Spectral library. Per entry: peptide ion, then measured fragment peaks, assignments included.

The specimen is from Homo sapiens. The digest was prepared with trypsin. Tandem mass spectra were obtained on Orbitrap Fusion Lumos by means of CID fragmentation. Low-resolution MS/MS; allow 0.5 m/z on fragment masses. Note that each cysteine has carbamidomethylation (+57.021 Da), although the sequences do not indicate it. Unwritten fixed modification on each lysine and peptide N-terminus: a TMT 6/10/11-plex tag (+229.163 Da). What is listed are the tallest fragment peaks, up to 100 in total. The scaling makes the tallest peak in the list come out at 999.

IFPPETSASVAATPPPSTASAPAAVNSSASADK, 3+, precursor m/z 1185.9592
490.4 20
491.3 11
492.5 13
563.2 11
572.0 12
621.1 59
665.7 70
674.1 20 y12^2
691.5 17
701.3 70
709.6 22 y13^2
729.2 10
742.8 21
751.5 70 b13^2
752.1 122
777.2 10
791.3 45
792.1 21
813.5 20 b5
814.4 14
894.6 12
914.5 11
973.7 15
979.9 25
1008.6 17
1009.7 17
1010.6 11
1018.2 12
1018.9 13
1019.7 51
1028.4 999 y20^2
1029.2 590
1061.5 10
1072.7 10
1078.8 61 y21^2
1079.6 68
1087.8 32
1088.6 16
1096.8 19
1097.6 16
1105.6 25
1114.4 30
1115.1 17
1141.5 32
1142.6 11
1150.0 25
1150.7 26
1159.8 12
1168.7 12
1258.8 33 b10
1259.7 29 b10 iso1
1329.8 28
1330.8 25
1346.8 62 y12
1347.8 88
1348.8 31
1400.8 48
1401.8 51
1402.8 15
1417.8 16
1418.8 14
1484.8 13
1501.1 11
1501.9 386 b13
1502.9 531
1503.8 218
1504.8 43
1505.9 21
1534.4 18
1581.9 15
1582.8 15
1957.9 20
1959.0 38
1960.0 25
Estimated confidence: 98%

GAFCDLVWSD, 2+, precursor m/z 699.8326
221.1 28 y2
230.2 26
257.1 25
259.2 14
274.1 51
286.2 16
287.2 48 b1
358.3 65 b2
362.1 17
368.2 26
372.2 16
376.2 23
386.3 84
389.2 34 y3-18
390.2 68
407.2 321 y3
447.3 25
476.7 37
488.1 15
492.6 14
496.8 132
505.4 15
506.3 42 y4
507.7 23
525.4 18
534.0 13
543.4 25
557.4 18
573.4 12
574.7 28
575.8 16
577.8 20
580.9 12
581.9 15
589.9 446
591.4 18
610.1 33
611.2 14
615.7 50
617.5 20
619.4 27 y5
624.3 16
631.5 15
632.7 22
633.4 384
634.0 31
639.0 24
641.5 17
648.1 12
658.3 16
665.4 21 b4
666.7 14
668.8 12
678.0 40
678.9 15
680.0 21
682.0 26
684.0 20
685.0 17
687.2 13
688.6 78
690.9 148 precursor-18^2
709.6 13
722.5 21
742.5 20
745.1 45
746.3 14
754.5 45
780.5 16
788.6 35
802.0 18
803.5 12
806.9 27
815.6 18
861.9 40
866.0 17
893.6 137 b6
894.7 15 b6 iso1
900.6 20
901.6 47
914.6 13
922.9 35
951.6 14
952.7 44
953.6 14
984.5 12
991.9 32
992.7 999 b7
1013.7 261
1014.7 101
1112.8 18
1113.7 14
1169.8 18
1178.7 164 b8
1224.8 25
1240.9 24
1241.8 32
1242.8 12
1243.8 25
1244.9 21
Estimated confidence: 99%

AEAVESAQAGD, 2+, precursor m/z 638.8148
262.1 76 y3
372.2 19
376.4 82
390.2 79 y4
399.8 18
408.8 12
415.3 15
416.3 11
435.3 132
442.3 12
444.3 116
449.2 11
452.9 10
459.4 11
461.2 26 y5
487.4 15
499.6 55
501.4 11
508.3 182
520.3 14
523.4 109
526.2 20
530.4 19
534.8 49
535.6 13
540.4 14
541.3 26
543.2 12
543.8 999
544.5 32
548.3 89 y6
557.3 13
563.7 29
564.5 13
566.9 14
572.3 478 a4
573.2 16
574.5 12
575.3 17
576.2 13
581.1 14
591.2 10
593.2 13
594.4 191
597.9 15
600.4 117 b4
601.4 19 b4 iso1
602.7 15
604.1 11
605.6 20
606.8 162
609.4 20
612.1 79
614.7 18
617.7 148
618.4 15
619.3 25
621.0 55
622.2 17
624.1 17
627.0 24
629.9 159 precursor-18^2
630.5 15
655.6 11
659.3 13
665.4 126
674.1 11
677.3 63 y7
683.3 55
690.4 14
729.5 139 b5
736.5 67
754.3 38
765.5 19
788.5 14
790.9 15
816.6 65 b6
836.6 16
837.4 15
869.5 17
883.4 15
887.5 175 b7
901.4 41
1015.6 276 b8
Estimated confidence: 99%

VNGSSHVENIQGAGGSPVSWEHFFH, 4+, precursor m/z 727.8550
230.1 120
376.3 483
406.4 217 b6^2
456.0 176 b7^2
484.8 142
489.4 119
495.4 129
502.4 119
516.3 96
520.1 128
520.8 137
545.3 111
546.4 128
560.3 142
577.5 745 b9^2
587.4 195 y4 or b4
588.9 108
593.5 495 y9^2
595.4 112
611.5 94
619.7 141
627.6 160
634.0 831 b10^2
640.8 127
641.4 242
642.4 113
647.6 135
659.4 514
660.4 350
665.4 138
667.9 103
675.6 103
677.5 232
681.9 126
684.1 99
684.9 98
688.5 124
689.5 220
694.1 124 y12^2
697.3 97
698.1 999 b11^2
706.4 386
710.4 173
712.5 117
716.4 271 y5
717.4 153 y5 iso1
718.5 105
719.4 203
739.4 654
748.3 119
749.3 97
758.1 269 y14^2
761.8 312 b13^2
762.5 823
763.2 131
778.5 136
788.5 159
789.4 136
790.5 253 b14^2
803.3 108
811.5 129 b6
813.2 227
814.0 246
819.4 295
820.5 165
821.5 168
822.5 138
853.7 469 b16-18^2
854.5 160
862.4 170 b16^2
863.1 405
869.8 126
902.4 162 y6
903.9 153
904.5 479
907.2 106
910.6 93 b7
911.7 107
912.8 138
918.6 167
919.2 265
921.0 304
935.7 148 y17^2
953.6 239
954.7 99
960.9 116 b18^2
977.5 149
989.6 282 y7
990.6 234
991.8 107
1000.3 240 y18^2
1004.5 159
1005.8 138
1013.1 582
1014.3 373
1015.0 205
1050.3 96
1079.5 124
1185.6 278 y9
1186.6 243 y9 iso1
Estimated confidence: 99%

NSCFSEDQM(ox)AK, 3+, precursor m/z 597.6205
244.1 23
265.7 12
297.8 62 y3^2
332.1 27
344.3 12
352.9 54
361.8 86 y4^2
369.7 20
373.2 12
375.5 16
376.3 404 y1
377.3 21 y1 iso1
401.7 43
404.2 22
410.6 47
413.4 18
419.3 100 y5^2
429.4 12
431.2 15
442.2 10
446.3 15
447.4 585 y2
448.3 32 y2 iso1
457.3 13
460.2 23
466.2 15
468.7 55 b6-18^2
475.0 40
477.8 12
479.3 10
483.7 36 y6^2
498.2 12
500.4 14
507.0 11
509.5 11
518.6 23
520.0 15
526.3 22 b7-18^2
527.3 47 y7^2
530.4 207
531.3 16
533.8 34
535.4 66 b7^2
543.8 23
564.7 26
565.8 91
570.5 98
576.4 190 y3-18
580.0 69
581.4 22
585.9 225
588.6 23
590.2 16
591.4 56 b3
607.2 18
640.9 20
651.4 12
655.2 26
663.9 198 b9-18^2
672.9 999 b9^2
676.3 12
678.2 13
690.2 10
690.9 11
699.5 99 b10-18^2
705.5 22 y4-17
708.4 298 b10^2
722.5 24 y4
738.4 186 b4
739.4 13 b4 iso1
807.3 13
810.5 15
820.4 17
825.4 105 b5
837.6 36 y5
954.5 166 b6
955.5 16 b6 iso1
1069.5 67 b7
1197.6 51 b8
Estimated confidence: 99%